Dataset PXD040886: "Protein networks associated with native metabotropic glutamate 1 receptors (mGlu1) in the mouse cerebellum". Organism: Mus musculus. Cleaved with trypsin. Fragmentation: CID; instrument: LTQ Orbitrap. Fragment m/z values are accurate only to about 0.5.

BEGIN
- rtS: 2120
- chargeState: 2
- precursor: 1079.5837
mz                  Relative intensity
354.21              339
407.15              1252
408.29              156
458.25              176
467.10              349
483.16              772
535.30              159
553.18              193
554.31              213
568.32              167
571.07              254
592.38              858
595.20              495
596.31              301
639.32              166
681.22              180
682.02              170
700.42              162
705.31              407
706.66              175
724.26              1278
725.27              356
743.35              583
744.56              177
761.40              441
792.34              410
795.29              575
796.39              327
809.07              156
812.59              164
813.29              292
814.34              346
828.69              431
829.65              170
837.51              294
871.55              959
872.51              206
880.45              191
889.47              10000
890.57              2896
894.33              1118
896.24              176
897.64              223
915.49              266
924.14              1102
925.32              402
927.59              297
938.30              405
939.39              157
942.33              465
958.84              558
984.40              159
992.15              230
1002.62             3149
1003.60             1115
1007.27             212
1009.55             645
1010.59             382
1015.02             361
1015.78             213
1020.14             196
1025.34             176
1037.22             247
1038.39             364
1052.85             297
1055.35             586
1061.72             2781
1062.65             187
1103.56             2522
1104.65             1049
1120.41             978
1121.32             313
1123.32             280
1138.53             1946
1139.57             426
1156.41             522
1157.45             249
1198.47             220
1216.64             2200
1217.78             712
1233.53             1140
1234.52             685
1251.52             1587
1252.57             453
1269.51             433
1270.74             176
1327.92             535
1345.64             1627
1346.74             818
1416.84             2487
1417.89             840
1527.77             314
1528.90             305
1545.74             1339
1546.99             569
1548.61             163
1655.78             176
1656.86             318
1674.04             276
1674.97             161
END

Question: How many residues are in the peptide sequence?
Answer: It has 19 residues.

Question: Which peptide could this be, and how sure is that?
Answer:
  ELELQEAELTLPSLGKPYK - 0.99

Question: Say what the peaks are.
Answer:
y8+: 889.47
y9+: 1002.62
y8+ isotope: 890.57
y10+: 1103.56
y13+: 1416.84
y11+: 1216.64
b10-H2O+: 1138.53
y12+: 1345.64
b11-H2O+: 1251.52
y14+: 1545.74
b6-H2O+: 724.26
y3+: 407.15
y16++: 894.33
y9+ isotope: 1003.60
y10+ isotope: 1104.65
y5+: 592.38
y13+ isotope: 1417.89
y12+ isotope: 1346.74
y11+ isotope: 1217.78
b9+: 1055.35
b7-H2O+: 795.29
b10+: 1156.41
b5-H2O+: 595.20
b8+: 942.33
b11+: 1269.51
y7+: 792.34
y6+: 705.31
b9-NH3+: 1038.39
y18++: 1015.02
b4-H2O+: 467.10
b3-H2O+: 354.21
y15-NH3+: 1656.86
y14-H2O+: 1527.77
y14-H2O+ isotope: 1528.90
y15++: 837.51
b7+: 813.29
b10+ isotope: 1157.45
y4+: 535.30
y3+ isotope: 408.29